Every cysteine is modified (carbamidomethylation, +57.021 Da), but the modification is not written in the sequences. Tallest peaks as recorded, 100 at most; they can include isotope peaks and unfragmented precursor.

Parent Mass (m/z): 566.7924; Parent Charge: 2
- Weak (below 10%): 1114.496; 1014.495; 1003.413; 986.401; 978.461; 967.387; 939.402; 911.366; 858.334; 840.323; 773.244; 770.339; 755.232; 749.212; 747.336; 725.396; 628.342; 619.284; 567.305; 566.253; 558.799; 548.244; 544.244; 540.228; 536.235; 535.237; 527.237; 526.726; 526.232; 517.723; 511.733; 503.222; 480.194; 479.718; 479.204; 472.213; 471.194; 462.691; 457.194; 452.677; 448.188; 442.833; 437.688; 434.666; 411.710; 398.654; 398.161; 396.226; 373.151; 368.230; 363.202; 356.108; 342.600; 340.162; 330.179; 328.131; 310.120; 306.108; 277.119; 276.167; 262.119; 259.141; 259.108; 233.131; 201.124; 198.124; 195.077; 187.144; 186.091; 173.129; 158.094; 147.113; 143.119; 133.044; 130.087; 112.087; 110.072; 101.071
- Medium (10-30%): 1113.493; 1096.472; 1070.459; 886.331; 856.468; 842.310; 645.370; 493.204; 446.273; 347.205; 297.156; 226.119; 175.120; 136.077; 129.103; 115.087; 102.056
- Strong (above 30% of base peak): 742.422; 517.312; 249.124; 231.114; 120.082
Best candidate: EFNPQAVATR (0.99)
PTMs: none
Chemical formula: C49H77N15O16
Calculated monoisotopic mass: 1131.5673 Da
Precursor error: +2.6 ppm
Explained intensity: 52%
Backbone bonds with an ion: 8 of 9
Source protein: Molecular chaperone Hsp33 (HMPREF9195_00067, A0AA87NW94)
Stretches of unproven order: E1-F2
Fragment matches:
101.07,imm(Q)
102.06,a1
112.09,imm(R-NH3)
120.08,imm(F)
158.09,y1-NH3
175.12,y1
198.12,internal PQ-CO
226.12,internal PQ
249.12,a2
259.11,b2-H2O
259.14,y2-NH3
262.12,internal FN
276.17,y2
277.12,b2
297.16,internal PQA
330.18,y3-NH3
340.16,internal NPQ
347.21,y3
363.20,y7-NH3++
373.15,b3-H2O
396.23,internal PQAV
446.27,y4
471.19,b4-NH3
517.31,y5
628.34,y6-NH3
645.37,y6
725.40,y7-NH3
742.42,y7
856.47,y8

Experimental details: Sample details: organism: Treponema sp. T19; material: cell pellet. Cleaved with trypsin. The experiment used Q Exactive as its mass spectrometer.